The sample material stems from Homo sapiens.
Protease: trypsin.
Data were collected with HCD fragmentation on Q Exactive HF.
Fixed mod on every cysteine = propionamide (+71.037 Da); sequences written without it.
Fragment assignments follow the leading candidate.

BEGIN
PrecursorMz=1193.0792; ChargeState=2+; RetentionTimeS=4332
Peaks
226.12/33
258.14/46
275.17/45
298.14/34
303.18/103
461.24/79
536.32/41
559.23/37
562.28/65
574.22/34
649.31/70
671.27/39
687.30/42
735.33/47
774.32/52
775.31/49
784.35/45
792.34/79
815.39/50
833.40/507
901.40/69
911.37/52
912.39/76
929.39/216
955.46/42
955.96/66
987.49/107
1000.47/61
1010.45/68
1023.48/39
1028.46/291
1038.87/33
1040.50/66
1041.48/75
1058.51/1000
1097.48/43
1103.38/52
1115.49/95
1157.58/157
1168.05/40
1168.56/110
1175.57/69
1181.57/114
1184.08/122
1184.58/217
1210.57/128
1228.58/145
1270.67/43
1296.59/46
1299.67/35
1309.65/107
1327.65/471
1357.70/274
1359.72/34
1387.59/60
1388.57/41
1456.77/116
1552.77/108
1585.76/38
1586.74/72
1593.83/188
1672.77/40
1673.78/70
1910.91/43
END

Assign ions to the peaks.
275.17	y2
461.24	y4
562.28	y5
649.31	y6
833.40	y8
1058.51	y10
1157.58	y11
1270.67	y12
1357.70	y13
1456.77	y14
1593.83	y15
792.34	b6
929.39	b7
1028.46	b8
1115.49	b9
1228.58	b10
1327.65	b11
1552.77	b13
258.14	y2-NH3
815.39	y8-H2O
1040.50	y10-H2O
1041.48	y10-NH3
774.32	b6-H2O
775.31	b6-NH3
1010.45	b8-H2O
1097.48	b9-H2O
1210.57	b10-H2O
1309.65	b11-H2O
901.40	a7
1000.47	a8
1184.08	precursor-H2O 2+
1184.58	precursor-NH3 2+
226.12	PQ internal
559.23	PSSTGE internal

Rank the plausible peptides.
ENFCNIHVSLVPQPSSTGEQK (prob. 99%)

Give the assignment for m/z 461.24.
The m/z 461.24 peak is y4, meaning the last 4 residues (GEQK), charge 1+.

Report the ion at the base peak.
It is y10 at m/z 1058.51: the last 10 residues (PQPSSTGEQK), charge 1+.

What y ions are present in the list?
y2, y4, y5, y6, y8, y10, y11, y12, y13, y14 and y15.